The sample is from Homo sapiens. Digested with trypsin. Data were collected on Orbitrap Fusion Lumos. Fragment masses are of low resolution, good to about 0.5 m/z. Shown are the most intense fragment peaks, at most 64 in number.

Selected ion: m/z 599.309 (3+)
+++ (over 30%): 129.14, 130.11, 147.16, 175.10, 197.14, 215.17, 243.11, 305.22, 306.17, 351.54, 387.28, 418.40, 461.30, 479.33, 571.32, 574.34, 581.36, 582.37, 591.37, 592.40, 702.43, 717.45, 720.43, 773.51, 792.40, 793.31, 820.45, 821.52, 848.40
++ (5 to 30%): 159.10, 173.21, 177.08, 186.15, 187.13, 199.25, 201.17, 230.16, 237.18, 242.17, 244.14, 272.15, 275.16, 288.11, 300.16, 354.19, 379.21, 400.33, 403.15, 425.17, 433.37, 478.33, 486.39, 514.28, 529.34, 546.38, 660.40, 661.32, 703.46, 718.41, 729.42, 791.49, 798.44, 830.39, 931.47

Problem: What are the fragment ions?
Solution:
- y1-H2O, 129.14
- y1, 147.16
- a2, 215.17
- y2-H2O, 230.16
- b2, 243.11
- y3, 305.22
- y4-H2O, 400.33
- y4, 418.40
- b4-H2O, 461.30
- b4, 479.33
- y5-NH3, 529.34
- y5, 546.38
- b5-H2O, 574.34
- y6, 660.40
- b6-H2O, 702.43
- y7, 717.45
- y7 isotope, 718.41
- b6, 720.43
- b7-H2O, 773.51
- b7, 791.49
- y8, 820.45
- y8 isotope, 821.52
- b8, 848.40
- y9-NH3, 931.47

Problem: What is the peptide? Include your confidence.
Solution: EIVHIQAGQCGNQIGTK
ID confidence: very strong, 99%

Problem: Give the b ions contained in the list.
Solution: b2, b4, b6, b7 and b8.

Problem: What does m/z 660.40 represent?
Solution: Ion y6 is the peak at m/z 660.40: the last 6 residues (NQIGTK), charge 1+.

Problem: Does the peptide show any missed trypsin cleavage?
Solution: Missed cleavages: none.

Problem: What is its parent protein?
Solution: Tubulin beta-6 chain (TUBB6, Q9BUF5), residues 3 to 19.